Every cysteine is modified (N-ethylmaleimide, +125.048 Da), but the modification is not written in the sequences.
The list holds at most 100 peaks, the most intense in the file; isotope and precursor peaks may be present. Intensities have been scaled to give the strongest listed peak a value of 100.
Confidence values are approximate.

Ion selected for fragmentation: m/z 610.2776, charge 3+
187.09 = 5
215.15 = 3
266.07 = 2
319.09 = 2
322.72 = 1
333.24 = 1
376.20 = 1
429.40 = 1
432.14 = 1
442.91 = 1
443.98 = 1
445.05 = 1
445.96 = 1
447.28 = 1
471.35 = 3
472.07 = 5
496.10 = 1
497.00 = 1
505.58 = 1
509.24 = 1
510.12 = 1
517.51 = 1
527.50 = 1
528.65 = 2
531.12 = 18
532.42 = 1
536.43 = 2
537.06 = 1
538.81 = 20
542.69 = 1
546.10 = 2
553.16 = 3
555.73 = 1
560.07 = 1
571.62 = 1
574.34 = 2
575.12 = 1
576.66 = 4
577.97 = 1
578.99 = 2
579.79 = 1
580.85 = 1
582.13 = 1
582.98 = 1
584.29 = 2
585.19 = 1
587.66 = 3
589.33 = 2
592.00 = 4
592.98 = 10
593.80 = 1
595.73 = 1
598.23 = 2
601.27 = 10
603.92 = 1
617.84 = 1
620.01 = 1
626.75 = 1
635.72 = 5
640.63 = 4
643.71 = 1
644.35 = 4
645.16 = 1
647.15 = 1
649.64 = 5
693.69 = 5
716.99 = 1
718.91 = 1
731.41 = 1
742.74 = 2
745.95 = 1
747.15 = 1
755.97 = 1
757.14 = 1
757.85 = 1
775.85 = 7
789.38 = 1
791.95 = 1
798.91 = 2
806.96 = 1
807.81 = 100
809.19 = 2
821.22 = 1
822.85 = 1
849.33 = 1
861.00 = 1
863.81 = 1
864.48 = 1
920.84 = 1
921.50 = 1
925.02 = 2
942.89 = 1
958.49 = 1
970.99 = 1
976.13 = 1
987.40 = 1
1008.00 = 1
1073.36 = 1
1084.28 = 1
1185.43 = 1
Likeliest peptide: TLCM(ox)ESEHILPDGSR (confidence 99%)
Molecular formula: C75H121N21O28S2 | Monoisotopic mass: 1827.8131 Da | Taxon: Mus musculus | Residues the ladder does not order: M4-I9, P11-D12, G13-R15
Assigned peaks: [(187.09, "a2"), (215.15, "b2"), (319.09, "y3"), (531.12, "y5"), (538.81, "y13 3+"), (576.66, "y14 3+"), (592.98, "b9 2+"), (644.35, "y6"), (645.16, "y6 isotope"), (649.64, "b10 2+"), (693.69, "y12 2+"), (807.81, "y13 2+")]

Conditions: Enzyme used for proteolysis: trypsin. Peptides were fragmented with CID and the spectra were recorded on Orbitrap Fusion Lumos. Expect fragment mass errors of up to 0.5 m/z.